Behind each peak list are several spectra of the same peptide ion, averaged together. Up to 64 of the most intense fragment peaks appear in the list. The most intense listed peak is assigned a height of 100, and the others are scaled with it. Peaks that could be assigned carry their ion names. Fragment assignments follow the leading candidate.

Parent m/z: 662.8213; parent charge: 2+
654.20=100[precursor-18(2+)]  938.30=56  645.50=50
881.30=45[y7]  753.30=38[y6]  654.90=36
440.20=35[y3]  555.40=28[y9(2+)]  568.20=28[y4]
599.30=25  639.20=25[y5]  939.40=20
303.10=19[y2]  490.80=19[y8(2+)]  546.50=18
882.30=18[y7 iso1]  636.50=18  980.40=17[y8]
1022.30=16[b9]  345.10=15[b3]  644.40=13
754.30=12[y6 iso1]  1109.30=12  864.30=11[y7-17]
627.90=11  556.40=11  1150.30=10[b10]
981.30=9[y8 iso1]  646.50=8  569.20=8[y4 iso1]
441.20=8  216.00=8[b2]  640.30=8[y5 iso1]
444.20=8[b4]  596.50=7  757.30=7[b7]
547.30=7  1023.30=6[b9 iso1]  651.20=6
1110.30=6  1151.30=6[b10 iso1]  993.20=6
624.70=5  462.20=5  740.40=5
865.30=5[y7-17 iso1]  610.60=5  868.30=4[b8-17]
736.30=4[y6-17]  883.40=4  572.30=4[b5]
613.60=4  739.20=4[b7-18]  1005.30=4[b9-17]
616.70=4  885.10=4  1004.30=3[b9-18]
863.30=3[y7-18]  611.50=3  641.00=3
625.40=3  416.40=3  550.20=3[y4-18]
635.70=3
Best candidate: SQEVQNAQHQR
Assignment confidence: near certain, 99%
Modified residues: none; Elemental formula: C52H85N21O20; Calculated monoisotopic mass: 1323.6280 Da; Intensity explained: 59%

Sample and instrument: Sampled organism(s): Escherichia coli. Tandem mass spectra were obtained by CID. Expect fragment mass errors of up to 0.5 m/z.